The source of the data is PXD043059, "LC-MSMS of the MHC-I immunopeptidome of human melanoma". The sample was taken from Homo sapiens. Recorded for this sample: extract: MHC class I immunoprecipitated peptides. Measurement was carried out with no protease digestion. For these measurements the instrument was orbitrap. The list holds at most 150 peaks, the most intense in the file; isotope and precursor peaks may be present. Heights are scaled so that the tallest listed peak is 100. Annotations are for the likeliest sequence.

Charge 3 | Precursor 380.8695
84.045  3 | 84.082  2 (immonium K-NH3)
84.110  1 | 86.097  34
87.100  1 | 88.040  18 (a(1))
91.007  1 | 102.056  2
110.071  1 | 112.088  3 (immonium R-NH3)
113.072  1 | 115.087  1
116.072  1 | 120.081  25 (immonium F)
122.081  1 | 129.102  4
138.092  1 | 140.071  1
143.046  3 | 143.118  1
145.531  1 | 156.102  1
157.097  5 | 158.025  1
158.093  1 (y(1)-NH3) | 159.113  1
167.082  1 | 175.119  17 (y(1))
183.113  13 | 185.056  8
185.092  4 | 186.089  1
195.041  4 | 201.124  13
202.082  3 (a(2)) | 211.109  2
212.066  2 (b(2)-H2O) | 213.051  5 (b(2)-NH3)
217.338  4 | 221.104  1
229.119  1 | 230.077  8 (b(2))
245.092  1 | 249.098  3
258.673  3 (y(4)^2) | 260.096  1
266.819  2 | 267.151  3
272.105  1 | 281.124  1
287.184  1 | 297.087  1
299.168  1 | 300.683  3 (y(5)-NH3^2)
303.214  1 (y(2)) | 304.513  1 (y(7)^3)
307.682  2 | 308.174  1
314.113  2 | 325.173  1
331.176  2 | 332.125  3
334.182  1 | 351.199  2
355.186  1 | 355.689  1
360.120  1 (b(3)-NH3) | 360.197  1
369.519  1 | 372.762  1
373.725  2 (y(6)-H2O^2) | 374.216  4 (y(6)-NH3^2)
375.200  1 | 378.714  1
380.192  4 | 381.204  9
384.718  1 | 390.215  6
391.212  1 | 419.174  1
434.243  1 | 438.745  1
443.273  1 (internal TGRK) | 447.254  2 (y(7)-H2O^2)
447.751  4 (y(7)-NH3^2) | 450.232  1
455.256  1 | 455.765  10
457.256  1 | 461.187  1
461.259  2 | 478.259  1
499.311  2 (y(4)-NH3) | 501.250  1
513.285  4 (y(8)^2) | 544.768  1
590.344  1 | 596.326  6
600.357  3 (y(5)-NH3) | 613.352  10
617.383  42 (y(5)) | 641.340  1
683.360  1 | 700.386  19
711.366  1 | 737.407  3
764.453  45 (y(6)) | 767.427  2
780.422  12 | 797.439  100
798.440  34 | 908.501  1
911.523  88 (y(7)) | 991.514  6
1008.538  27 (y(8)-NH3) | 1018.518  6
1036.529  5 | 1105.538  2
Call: DNFFTGRKR
ID confidence: very high, 99%
Chemical formula: C50H77N17O14 | Monoisotopic mass: 1139.5836 Da | Share of listed intensity explained: 44% | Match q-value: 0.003 | From protein: UDP-glucuronic acid decarboxylase 1 (UXS1, Q8NBZ7) | Protein positions: 119-127 | Order not shown by the fragments: G6-R7
Apparently also in the isolation window: EVLPSPRGQR [z=3] - 229.12: b(2), 360.20: y(3), 613.35: y(5), 700.39: y(6), 797.44: y(7)